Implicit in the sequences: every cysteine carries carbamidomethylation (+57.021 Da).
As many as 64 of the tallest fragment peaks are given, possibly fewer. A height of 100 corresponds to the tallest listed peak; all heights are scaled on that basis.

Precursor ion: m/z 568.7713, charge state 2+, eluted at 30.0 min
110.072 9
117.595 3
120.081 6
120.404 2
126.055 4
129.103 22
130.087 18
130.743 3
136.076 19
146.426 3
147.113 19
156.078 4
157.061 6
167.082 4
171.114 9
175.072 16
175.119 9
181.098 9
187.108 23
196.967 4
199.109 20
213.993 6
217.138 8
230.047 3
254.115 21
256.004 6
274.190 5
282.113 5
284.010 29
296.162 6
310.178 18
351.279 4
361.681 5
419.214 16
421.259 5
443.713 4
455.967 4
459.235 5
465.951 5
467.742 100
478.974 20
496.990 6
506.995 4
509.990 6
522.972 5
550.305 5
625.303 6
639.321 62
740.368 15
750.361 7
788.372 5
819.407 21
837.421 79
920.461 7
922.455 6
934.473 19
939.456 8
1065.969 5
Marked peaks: y1-H2O at 129.103; y1-NH3 at 130.087; immonium Y at 136.076; y1 at 147.113; int PT-CO at 171.114; a2 at 175.072; int PT-H2O at 181.098; int PT at 199.109; b3-H2O at 282.113; int PPT at 296.162; y2 at 310.178; y6-H2O++ at 361.681; y7++ at 419.214; y8++ at 467.742; int PPTPTM at 625.303; y5 at 639.321; y6 at 740.368; y7-H2O at 819.407; y7 at 837.421; y8 at 934.473
ID: DSPPTPTMYK
Match probability: 0.99
Formula: C50H77N11O17S | Precursor mass error: +5.4 ppm | Bonds covered: 6 of 9 | Source protein: Palmitoyltransferase ZDHHC5 (ZDHHC5, Q9C0B5) | Species: Homo sapiens | Measured neutral mass: 1135.528 Da

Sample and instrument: The biological material was derived from Homo sapiens. The proteins underwent trypsin digestion. Spectra were acquired by HCD fragmentation.